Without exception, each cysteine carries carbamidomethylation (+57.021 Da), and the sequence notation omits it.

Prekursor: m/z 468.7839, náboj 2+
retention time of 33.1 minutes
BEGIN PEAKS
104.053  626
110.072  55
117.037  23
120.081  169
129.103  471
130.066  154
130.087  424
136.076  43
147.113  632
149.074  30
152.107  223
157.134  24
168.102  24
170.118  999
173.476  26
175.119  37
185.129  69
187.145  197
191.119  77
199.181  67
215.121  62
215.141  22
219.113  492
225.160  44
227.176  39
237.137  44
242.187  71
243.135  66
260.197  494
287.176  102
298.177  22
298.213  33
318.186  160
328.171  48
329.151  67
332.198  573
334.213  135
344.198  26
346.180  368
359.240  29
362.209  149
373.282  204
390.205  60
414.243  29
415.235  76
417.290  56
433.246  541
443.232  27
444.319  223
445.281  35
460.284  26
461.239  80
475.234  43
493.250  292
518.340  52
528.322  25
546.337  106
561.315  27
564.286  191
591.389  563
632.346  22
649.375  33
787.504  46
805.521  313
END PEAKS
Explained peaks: y1 at 147.113 | y2 at 260.197 | y3 at 373.282 | y4 at 444.319 | y5 at 591.389 | y6 at 805.521 | b2 at 346.180 | b3 at 493.250 | b4 at 564.286 | y1-H2O at 129.103 | y1-NH3 at 130.087 | y2-H2O at 242.187 | b2-H2O at 328.171 | b2-NH3 at 329.151 | b3-H2O at 475.234 | a2 at 318.186 | int(AL-CO) at 157.134 | int(AL) at 185.129 | int(FA-CO) at 191.119 | int(LL-CO) at 199.181 | int(FA) at 219.113 | int(LL) at 227.176 | int(ALL) at 298.213 | int(FAL) at 332.198 | int(K[hydroxyisobutyryl]F-CO) at 334.213 | int(K[hydroxyisobutyryl]F) at 362.209 | int(K[hydroxyisobutyryl]FA) at 433.246 | int(FALL) at 445.281 | imm M at 104.053 | imm F at 120.081
Putative IDs:
  MK[hydroxyisobutyryl]FALLK (90%)
PTMs: hydroxyisobutyrylation on K2 | Chemical formula: C45H77N9O10S | Calculated mass: 935.5514 Da | Precursor mass error: +2.0 ppm | Bond coverage: 6 of 6 | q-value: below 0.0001 | From protein: Protein disulfide-isomerase A6 (Pdia6, Q922R8) | Neutral mass: 935.553 Da | Order not shown by the fragments: none

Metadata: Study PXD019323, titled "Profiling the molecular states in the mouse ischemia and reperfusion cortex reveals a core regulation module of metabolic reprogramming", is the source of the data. Species: Mus musculus. Proteolysis: trypsin. Peptides were fragmented with HCD and the spectra were recorded on Q Exactive Plus.